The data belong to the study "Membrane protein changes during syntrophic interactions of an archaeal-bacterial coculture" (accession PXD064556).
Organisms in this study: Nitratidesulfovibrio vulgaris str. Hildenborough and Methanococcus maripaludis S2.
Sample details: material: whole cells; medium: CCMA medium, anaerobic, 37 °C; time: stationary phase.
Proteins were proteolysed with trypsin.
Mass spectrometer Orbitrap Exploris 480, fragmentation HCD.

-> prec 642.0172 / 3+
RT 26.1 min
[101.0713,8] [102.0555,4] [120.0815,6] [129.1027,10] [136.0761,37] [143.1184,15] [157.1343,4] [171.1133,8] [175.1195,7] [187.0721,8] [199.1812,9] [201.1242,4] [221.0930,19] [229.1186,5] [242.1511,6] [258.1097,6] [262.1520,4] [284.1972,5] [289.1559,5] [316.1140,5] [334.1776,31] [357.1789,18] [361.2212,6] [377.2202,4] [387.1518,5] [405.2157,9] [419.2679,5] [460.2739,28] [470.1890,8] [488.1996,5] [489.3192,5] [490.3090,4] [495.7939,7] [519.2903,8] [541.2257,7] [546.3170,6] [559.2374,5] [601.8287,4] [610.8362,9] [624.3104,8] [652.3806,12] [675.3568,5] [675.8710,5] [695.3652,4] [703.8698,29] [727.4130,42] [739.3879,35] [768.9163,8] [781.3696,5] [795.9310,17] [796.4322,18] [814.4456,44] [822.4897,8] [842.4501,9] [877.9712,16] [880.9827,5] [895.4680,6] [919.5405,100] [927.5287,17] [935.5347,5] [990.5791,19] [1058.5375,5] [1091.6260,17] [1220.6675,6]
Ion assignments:
mz,ion
175.1195,y1 +R
262.1520,y2 +S
361.2212,y3 +V
489.3192,y4 +K
652.3806,y5 +Y
822.4897,y7 +GI
919.5405,y8 +P
460.2739,y8^2+
990.5791,y9 +A
495.7939,y9^2+
1091.6260,y10 +T
546.3170,y10^2+
1220.6675,y11 +E
610.8362,y11^2+
675.3568,y12^2+ +E
703.8698,y13^2+ +G
739.3879,y14^2+ +A
795.9310,y15^2+ +I
880.9827,y17^2+ +GI
221.0930,b2 +YG
334.1776,b3 +I
601.8287,y11-H2O^2+
143.1184,internal GI-CO
171.1133,internal GI
187.0721,internal GE
242.1511,internal IAG
258.1097,internal AGE
284.1972,internal GII
316.1140,internal GEE
387.1518,internal AGEE
102.0555,imm E
136.0761,imm Y
796.4322,y15^2+ isotope
Call: YGIIAGEETAPGIYKVSR
Probability: 99%
Alternatives: n/a
PTMs: none | Monoisotopic mass: 1923.0102 Da | Mass error: +10.2 ppm | Intensity explained: 62% | Bond coverage: 16 of 17 | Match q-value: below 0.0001 | Taxon: Nitratidesulfovibrio vulgaris | Precursor neutral mass: 1923.030 Da | Order taken from the database: G12-I13